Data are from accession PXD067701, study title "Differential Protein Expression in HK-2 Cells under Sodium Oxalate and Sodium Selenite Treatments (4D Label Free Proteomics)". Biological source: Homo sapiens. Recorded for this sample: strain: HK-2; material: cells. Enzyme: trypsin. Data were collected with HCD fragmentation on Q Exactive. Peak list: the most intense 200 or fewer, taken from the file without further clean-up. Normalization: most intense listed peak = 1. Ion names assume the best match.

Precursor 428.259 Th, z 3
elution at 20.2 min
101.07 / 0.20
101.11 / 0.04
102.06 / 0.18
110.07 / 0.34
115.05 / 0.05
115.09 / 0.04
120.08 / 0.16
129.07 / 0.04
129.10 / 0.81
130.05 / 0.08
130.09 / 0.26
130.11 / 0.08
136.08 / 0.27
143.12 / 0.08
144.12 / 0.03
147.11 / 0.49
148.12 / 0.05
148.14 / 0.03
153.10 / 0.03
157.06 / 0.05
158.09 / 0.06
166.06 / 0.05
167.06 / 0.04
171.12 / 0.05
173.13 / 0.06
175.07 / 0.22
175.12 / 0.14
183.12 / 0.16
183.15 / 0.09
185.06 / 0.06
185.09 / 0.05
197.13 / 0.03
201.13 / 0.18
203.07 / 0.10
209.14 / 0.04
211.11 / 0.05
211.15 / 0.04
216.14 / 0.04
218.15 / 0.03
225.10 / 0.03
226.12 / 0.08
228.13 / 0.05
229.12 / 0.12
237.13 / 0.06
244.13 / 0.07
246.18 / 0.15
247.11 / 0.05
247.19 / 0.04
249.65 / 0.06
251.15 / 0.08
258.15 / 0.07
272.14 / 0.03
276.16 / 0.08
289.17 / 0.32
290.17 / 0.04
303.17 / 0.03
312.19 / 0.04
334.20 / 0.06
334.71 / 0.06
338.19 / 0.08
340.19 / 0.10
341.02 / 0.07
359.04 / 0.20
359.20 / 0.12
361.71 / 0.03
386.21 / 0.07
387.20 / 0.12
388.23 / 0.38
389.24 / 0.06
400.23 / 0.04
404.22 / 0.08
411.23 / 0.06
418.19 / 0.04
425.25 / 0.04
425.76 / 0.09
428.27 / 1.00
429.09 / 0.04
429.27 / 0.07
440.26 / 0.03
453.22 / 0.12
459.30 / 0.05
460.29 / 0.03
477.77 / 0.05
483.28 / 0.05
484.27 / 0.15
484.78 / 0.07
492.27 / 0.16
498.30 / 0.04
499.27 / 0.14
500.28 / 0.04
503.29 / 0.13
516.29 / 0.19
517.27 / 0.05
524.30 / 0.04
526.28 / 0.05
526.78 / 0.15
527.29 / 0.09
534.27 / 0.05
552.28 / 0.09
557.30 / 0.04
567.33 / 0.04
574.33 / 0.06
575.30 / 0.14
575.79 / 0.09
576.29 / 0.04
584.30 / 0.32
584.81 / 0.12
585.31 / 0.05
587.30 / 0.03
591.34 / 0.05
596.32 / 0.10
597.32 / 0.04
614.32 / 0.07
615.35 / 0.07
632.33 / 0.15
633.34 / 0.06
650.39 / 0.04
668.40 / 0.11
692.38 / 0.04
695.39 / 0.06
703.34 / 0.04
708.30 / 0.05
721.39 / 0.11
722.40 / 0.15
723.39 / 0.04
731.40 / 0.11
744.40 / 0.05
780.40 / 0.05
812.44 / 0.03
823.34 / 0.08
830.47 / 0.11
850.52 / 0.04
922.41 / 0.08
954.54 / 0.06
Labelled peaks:
175.12  y(1) +R
289.17  y(3) +GG
388.23  y(4) +V
516.29  y(5) +Q
744.40  y(7) +EV
954.54  y(9) +PI
477.77  y(9)++
201.13  b(2) +LS
668.40  b(6)
334.71  b(6)++
158.09  y(1)-NH3
272.14  y(3)-NH3
499.27  y(5)-NH3
183.12  b(2)-H2O
650.39  b(6)-H2O
173.13  a(2)
101.07  imm(Q)
101.11  imm(K)
102.06  imm(E)
290.17  y(3) isotope
389.24  y(4) isotope
500.28  y(5)-NH3 isotope
Sequence: LSKPIEVQVGGR [secure, 99%]
Modified residues: none
Elemental formula: C56H99N17O17
Theoretical neutral mass: 1281.7405 Da
Bonds covered: 8 of 11
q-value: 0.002
Protein match: Probable ATP-dependent RNA helicase DDX46 (DDX46, Q7L014)
Residues: 575-586
Neutral mass: 1281.755 Da
Peptide ends: one end was not made by the enzyme
Residues the ladder does not order: L1-S2, P4-I5